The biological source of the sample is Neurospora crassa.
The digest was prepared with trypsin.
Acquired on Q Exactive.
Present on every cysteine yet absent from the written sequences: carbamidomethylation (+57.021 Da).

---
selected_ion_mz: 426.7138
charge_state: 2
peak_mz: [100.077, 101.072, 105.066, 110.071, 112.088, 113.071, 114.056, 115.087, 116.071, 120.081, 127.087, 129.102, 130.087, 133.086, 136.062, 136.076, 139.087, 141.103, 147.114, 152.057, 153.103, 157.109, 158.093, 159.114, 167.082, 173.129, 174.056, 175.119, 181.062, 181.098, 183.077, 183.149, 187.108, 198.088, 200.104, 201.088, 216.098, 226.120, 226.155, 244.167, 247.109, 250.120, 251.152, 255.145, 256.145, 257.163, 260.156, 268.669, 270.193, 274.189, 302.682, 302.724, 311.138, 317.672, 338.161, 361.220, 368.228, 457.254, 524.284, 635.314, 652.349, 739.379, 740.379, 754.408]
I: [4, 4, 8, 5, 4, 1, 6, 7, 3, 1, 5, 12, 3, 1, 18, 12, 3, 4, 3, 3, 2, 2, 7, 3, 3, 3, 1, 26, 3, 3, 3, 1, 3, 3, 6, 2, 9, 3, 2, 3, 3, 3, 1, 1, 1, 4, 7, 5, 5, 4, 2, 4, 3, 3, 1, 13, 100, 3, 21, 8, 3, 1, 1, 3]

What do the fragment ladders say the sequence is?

The precursor has m/z 426.7138 and charge 2+, which gives a neutral mass of 851.413 Da.

y series, reading in from the C-terminus, initial value water plus a proton (19.018):
y1 175.119: +156.101 = R
y2 274.189: +99.070 = V
y3 361.220: +87.031 = S
y4 524.284: +163.064 = Y
y5 652.349: +128.065 = Q
y6 739.379: +87.030 = S
Delta mass, final y ion to intact peptide (MH+): 113.04 = A with the terminal +42.01

Reading from the N-terminal end, the b series starts at a proton (1.007):
b1 114.056: +113.049 = A with the terminal +42.01
b2 201.088: +87.032 = S

Peptide matched to the spectrum: [Acetyl]-ASQYSVR, computed mass 851.414 Da.

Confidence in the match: 99%
Assignments: imm(Q) at 101.07, imm(R-NH3) at 112.09, b1 at 114.06, imm(Y) at 136.08, y1-H2O at 157.11, y1-NH3 at 158.09, y1 at 175.12, b2-H2O at 183.08, b2 at 201.09, y2-NH3 at 257.16, y2 at 274.19, b3-H2O at 311.14, y5-H2O²⁺ at 317.67, y3 at 361.22, y4 at 524.28, y5-NH3 at 635.31, y5 at 652.35, y6 at 739.38